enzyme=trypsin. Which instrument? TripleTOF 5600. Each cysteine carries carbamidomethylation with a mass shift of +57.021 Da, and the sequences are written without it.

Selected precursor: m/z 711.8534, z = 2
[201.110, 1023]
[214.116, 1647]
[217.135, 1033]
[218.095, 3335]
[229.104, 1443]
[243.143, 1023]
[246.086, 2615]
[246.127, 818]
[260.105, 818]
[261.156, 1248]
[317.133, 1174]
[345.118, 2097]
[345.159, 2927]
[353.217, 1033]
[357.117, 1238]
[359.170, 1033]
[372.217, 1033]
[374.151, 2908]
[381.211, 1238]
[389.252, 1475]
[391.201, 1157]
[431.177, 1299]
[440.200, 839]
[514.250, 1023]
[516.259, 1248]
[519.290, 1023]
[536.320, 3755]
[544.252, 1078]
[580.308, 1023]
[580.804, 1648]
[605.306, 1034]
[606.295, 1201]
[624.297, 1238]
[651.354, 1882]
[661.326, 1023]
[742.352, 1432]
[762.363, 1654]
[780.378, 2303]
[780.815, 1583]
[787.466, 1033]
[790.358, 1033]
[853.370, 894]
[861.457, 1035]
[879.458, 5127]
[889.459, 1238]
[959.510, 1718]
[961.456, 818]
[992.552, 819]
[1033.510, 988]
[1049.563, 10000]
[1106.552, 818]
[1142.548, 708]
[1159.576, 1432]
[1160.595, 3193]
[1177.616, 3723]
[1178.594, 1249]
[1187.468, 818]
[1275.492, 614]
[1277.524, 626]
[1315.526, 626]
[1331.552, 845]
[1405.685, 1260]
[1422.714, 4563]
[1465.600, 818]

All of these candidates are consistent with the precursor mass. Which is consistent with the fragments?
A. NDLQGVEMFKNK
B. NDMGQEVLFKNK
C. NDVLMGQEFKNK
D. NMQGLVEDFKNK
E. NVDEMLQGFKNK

Which one? D, NMQGLVEDFKNK.

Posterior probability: 0.99
Explained peaks:
1049.563 y9
879.458 y7
1422.714 prec
536.320 y4
1177.616 y10
218.095 a2
1160.595 y10-NH3
374.151 b3
246.086 b2
780.378 y6
651.354 y5
762.363 y6-H2O
580.804 y10-NH3^2
389.252 y3
431.177 b4
261.156 y2
516.259 a5
357.117 b3-NH3
391.201 internal-DFK
544.252 b5
861.457 y7-H2O
372.217 y3-NH3
243.143 y2-H2O
519.290 y4-NH3
580.308 y10-H2O^2
992.552 y8
260.105 internal-MQ